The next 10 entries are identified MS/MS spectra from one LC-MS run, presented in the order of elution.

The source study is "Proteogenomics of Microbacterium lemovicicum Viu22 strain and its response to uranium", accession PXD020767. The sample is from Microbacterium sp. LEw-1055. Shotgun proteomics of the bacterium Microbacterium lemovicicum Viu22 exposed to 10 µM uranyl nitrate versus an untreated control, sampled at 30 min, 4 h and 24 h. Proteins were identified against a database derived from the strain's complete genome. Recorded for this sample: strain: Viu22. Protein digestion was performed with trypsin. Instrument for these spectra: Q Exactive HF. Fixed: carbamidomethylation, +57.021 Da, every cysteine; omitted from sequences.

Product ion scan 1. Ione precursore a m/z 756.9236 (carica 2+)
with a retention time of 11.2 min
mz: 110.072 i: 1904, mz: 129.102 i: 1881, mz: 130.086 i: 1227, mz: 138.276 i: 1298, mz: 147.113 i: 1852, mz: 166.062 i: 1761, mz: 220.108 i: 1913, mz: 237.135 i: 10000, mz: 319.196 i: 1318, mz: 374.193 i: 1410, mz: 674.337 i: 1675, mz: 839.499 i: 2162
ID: VHHLRPVPGSNTAK [90%]
Error: +0.4 ppm
Backbone bonds with an ion: 5 of 13
Measured neutral mass: 1511.833 Da
Assignments: {"imm H": 110.072, "y1-H2O": 129.102, "y1-NH3": 130.086, "y1": 147.113, "b2": 237.135, "y3": 319.196, "b3": 374.193, "y7": 674.337, "b7": 839.499}

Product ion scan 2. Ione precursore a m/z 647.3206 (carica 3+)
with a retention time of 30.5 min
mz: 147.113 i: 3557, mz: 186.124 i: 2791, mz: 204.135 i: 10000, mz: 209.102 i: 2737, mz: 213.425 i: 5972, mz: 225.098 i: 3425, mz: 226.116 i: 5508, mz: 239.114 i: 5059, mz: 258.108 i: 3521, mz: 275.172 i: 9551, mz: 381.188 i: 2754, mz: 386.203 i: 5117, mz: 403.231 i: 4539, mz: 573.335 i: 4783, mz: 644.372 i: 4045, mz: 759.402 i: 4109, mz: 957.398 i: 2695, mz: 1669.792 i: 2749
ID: AATHSGGDAGDKLDAAVQAGK [90%]
Error: +0.2 ppm
Backbone bonds with an ion: 8 of 20
Measured neutral mass: 1938.940 Da
Assignments: {"y1": 147.113, "y2-H2O": 186.124, "y2": 204.135, "int HS": 225.098, "b3-H2O": 226.116, "int TH": 239.114, "int DAA": 258.108, "y3": 275.172, "b4": 381.188, "y4-NH3": 386.203, "y4": 403.231, "y6": 573.335, "y7": 644.372, "y8": 759.402}

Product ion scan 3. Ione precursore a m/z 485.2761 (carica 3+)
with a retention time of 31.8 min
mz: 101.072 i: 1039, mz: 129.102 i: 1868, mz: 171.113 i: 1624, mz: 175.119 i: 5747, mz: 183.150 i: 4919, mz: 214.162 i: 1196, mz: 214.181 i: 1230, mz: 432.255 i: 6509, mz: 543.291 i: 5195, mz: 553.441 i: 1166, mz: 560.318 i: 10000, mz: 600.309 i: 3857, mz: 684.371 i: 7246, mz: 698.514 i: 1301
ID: KLNAAGEPIQGTVR [90%]
Error: +1.1 ppm
Backbone bonds with an ion: 4 of 13
Measured neutral mass: 1452.806 Da
Assignments: {"imm Q": 101.072, "y1": 175.119, "y4": 432.255, "y5-NH3": 543.291, "y5": 560.318, "b7": 684.371}

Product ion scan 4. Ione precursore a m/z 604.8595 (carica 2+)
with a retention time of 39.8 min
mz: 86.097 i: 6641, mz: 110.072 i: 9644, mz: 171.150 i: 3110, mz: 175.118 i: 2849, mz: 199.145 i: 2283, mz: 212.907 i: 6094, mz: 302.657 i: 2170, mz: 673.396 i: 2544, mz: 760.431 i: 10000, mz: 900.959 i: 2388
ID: VVIHSANITVR [90%]
Error: +0.6 ppm
Backbone bonds with an ion: 4 of 10
Measured neutral mass: 1207.704 Da
Assignments: {"imm L/I": 86.097, "imm H": 110.072, "a2": 171.150, "y1": 175.118, "b2": 199.145, "y6": 673.396, "y7": 760.431}

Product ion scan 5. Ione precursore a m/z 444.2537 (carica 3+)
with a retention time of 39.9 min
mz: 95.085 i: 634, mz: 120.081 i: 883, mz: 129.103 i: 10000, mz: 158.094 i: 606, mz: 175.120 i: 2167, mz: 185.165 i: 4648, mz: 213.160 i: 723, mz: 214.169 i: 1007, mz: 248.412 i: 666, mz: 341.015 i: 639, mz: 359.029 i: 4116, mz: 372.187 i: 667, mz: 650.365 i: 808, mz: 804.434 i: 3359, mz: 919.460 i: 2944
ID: LVAKDGPYAQLR [90%]
Error: -0.9 ppm
Backbone bonds with an ion: 5 of 11
Measured neutral mass: 1329.739 Da
Assignments: {"y1-NH3": 158.094, "y1": 175.120, "a2": 185.165, "b2": 213.160, "int AKDG": 372.187, "y5": 650.365, "y7": 804.434, "y8": 919.460}

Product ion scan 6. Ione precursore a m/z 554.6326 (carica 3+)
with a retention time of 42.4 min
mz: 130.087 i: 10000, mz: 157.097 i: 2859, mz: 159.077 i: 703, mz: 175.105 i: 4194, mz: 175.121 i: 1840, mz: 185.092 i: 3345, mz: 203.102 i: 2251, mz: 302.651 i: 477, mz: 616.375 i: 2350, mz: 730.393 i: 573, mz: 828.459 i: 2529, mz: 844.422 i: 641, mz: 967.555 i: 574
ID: TTTSSSIRPDVQTLR [90%]
Error: +0.9 ppm
Backbone bonds with an ion: 4 of 14
Measured neutral mass: 1660.876 Da
Assignments: {"a2": 175.105, "y1": 175.121, "b2-H2O": 185.092, "b2": 203.102, "y5": 616.375, "y13(2+)": 730.393, "y7": 828.459}

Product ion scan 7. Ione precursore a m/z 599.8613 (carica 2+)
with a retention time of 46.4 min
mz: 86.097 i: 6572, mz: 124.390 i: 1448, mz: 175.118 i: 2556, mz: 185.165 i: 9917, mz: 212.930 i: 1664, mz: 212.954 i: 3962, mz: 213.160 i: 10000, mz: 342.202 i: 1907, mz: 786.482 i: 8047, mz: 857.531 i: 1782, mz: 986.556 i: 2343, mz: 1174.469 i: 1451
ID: VLEAPVSLSKR [90%]
Error: -0.1 ppm
Backbone bonds with an ion: 4 of 10
Measured neutral mass: 1197.708 Da
Assignments: {"imm L/I": 86.097, "y1": 175.118, "a2": 185.165, "b2": 213.160, "b3": 342.202, "y7": 786.482, "y9": 986.556}

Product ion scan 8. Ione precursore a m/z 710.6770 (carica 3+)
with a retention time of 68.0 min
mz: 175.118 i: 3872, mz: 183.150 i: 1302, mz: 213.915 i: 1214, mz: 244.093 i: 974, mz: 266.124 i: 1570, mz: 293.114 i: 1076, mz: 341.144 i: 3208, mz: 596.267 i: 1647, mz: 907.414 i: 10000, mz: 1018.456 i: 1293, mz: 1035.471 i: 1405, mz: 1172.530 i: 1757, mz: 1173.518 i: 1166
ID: LPGGEYIEVHQPVDEYER [90%]
Error: +1.2 ppm
Backbone bonds with an ion: 5 of 17
Measured neutral mass: 2129.009 Da
Assignments: {"y1": 175.118, "a2": 183.150, "int GGE": 244.093, "int HQ": 266.124, "int EY": 293.114, "int PGGE": 341.144, "y4": 596.267, "y7": 907.414, "y8": 1035.471, "y9": 1172.530}

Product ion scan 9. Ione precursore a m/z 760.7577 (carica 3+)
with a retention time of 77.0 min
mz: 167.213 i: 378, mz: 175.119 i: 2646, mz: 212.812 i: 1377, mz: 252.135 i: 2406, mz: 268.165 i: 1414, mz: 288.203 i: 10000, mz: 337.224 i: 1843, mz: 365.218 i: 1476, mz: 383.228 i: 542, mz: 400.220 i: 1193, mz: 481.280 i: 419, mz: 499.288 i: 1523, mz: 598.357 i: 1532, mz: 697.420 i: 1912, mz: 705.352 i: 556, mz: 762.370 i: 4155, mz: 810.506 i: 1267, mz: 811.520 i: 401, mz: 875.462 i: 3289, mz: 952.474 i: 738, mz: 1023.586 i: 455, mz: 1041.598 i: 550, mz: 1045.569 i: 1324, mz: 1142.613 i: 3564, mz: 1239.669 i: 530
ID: VGDKVVVISGSPPGIIGSTNDIR [99%]
Error: +1.2 ppm
Backbone bonds with an ion: 13 of 22
Measured neutral mass: 2279.251 Da
Assignments: {"y1": 175.119, "int PPG": 252.135, "int PGI": 268.165, "y2": 288.203, "int PPGI": 365.218, "b4": 400.220, "b5-H2O": 481.280, "b5": 499.288, "b6": 598.357, "b7": 697.420, "y6": 705.352, "y7": 762.370, "b8": 810.506, "y8": 875.462, "b11-H2O": 1023.586, "b11": 1041.598, "y10": 1045.569, "y11": 1142.613, "y12": 1239.669}

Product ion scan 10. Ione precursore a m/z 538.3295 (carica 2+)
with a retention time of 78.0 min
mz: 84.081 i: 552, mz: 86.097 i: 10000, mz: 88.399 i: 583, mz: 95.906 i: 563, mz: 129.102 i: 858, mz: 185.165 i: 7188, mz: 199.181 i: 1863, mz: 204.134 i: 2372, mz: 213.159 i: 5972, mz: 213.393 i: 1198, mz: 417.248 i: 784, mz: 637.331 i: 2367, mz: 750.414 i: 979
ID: VLLLGYGGVGK [99%]
Error: +0.7 ppm
Backbone bonds with an ion: 5 of 10
Measured neutral mass: 1074.644 Da
Assignments: {"imm K-NH3": 84.081, "imm L/I": 86.097, "y1-H2O": 129.102, "a2": 185.165, "y2": 204.134, "b2": 213.159, "y5": 417.248, "y7": 637.331, "y8": 750.414}